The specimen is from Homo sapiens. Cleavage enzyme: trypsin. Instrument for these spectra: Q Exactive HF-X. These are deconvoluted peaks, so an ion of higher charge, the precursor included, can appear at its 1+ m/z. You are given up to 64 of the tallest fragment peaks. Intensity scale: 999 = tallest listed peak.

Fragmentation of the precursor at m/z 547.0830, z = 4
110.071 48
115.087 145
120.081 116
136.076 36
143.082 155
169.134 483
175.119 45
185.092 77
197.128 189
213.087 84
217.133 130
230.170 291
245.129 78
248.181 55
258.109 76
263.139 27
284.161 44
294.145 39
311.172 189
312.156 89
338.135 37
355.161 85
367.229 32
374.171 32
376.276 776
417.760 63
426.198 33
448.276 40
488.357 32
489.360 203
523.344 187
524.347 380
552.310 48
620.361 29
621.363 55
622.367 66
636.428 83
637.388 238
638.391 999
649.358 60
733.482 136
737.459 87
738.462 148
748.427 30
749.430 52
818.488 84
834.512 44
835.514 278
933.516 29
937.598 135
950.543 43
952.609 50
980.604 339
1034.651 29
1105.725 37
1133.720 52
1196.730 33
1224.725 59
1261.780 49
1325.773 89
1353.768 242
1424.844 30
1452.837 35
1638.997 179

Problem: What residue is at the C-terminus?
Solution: K = lysine.

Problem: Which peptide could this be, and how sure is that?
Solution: [+229.1629]-HANAK[+229.1629]PFEVPFLK[+229.1629] - very high, 99%

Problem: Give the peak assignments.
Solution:
376.276 → y_1+
489.360 → y_2+
636.428 → y_3+
733.482 → y_4+
367.229 → b_1+
552.310 → b_3+
980.604 → b_5+
1224.725 → b_7+
1353.768 → b_8+
1452.837 → b_9+
952.609 → a_5+
1196.730 → a_7+
1325.773 → a_8+
1424.844 → a_9+
374.171 → PFE internal
110.071 → imm H
120.081 → imm F
230.170 → cleaved tag

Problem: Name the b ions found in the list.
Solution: b1, b3, b5, b7, b8 and b9.

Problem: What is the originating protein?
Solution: ADP-sugar pyrophosphatase (NUDT5, Q9UKK9), residues 206 to 218.

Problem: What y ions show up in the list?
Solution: y1, y2, y3 and y4.

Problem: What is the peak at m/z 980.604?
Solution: m/z 980.604 represents b_5+, namely the first 5 residues (HANAK), charge 1+.